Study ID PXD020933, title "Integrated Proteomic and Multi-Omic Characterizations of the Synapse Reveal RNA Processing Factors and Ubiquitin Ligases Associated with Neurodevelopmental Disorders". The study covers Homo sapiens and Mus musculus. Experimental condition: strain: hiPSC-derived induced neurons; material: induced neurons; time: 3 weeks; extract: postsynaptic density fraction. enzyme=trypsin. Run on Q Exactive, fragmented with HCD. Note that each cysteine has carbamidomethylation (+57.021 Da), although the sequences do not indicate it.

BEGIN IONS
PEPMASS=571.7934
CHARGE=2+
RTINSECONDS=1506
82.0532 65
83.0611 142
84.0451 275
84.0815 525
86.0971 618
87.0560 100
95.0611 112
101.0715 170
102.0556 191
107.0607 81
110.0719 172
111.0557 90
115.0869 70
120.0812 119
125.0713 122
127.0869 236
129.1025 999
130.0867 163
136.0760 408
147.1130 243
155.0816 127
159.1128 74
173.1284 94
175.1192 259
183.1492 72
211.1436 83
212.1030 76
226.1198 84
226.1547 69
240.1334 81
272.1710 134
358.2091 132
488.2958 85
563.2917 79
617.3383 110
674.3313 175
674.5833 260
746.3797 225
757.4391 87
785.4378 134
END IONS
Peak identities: 175.1192 [y1+ +R], 488.2958 [y4+ +AKN], 617.3383 [y5+ +E], 746.3797 [y6+ +E], 84.0451 [a1+], 84.0815 [Imm-K-NH3], 87.0560 [Imm-N], 101.0715 [Imm-Q], 102.0556 [Imm-E]
Ranking: {"(pyro)-QVSVEEAKNR": 0.90}
Precursor error: -0.4 ppm
Share of listed intensity explained: 26%
Bonds covered: 4 of 9
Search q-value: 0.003